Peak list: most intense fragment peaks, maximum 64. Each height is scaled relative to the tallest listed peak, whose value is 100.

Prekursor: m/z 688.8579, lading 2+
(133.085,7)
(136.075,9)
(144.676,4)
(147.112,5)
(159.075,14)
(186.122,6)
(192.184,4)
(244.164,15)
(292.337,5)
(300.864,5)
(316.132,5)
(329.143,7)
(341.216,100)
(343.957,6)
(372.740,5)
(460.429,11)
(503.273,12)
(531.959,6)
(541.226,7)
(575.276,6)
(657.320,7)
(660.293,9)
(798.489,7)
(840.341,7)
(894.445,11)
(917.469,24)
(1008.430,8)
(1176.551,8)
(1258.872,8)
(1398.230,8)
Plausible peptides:
- TGSTISNDFLPPK (strong)
Modified residues: none
Precursor error: +2.1 ppm
Assigned peaks:
341.216 y(3)
917.469 y(8)
244.164 y(2)
159.075 b(2)
329.143 b(4)-H2O
147.112 y(1)

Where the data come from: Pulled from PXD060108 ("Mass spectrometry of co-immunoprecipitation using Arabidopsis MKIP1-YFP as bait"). Sample species: Arabidopsis thaliana. The digesting enzyme was trypsin. These spectra were measured on Q Exactive. The software merged each recognised isotope cluster into one peak at charge 1.